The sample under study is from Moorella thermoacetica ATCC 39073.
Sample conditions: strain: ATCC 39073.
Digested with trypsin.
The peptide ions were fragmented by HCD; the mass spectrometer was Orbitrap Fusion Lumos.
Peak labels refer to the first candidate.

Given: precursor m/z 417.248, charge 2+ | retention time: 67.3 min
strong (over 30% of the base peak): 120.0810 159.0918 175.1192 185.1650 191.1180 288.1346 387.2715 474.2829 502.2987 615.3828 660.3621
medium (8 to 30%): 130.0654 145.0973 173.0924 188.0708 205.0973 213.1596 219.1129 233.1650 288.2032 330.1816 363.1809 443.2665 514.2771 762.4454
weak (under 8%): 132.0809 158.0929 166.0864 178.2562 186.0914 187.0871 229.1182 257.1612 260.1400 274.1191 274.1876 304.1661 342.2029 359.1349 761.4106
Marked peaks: y1 = 175.1192, y2 = 274.1876, y3 = 387.2715, y4 = 502.2987, y5 = 615.3828, y6 = 762.4454, b2 = 219.1129, y1-NH3 = 158.0929, y2-NH3 = 257.1612, a2 = 191.1180, internal LV-CO = 185.1650, internal LV = 213.1596, internal ID = 229.1182, internal IDL = 342.2029, Imm-F = 120.0810
Proposed peptide: AFIDLVR
Match confidence: 0.99
PTMs: none | Molecular formula: C39H64N10O10 | Theoretical neutral mass: 832.4807 Da | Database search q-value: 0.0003 | Stretches of unproven order: none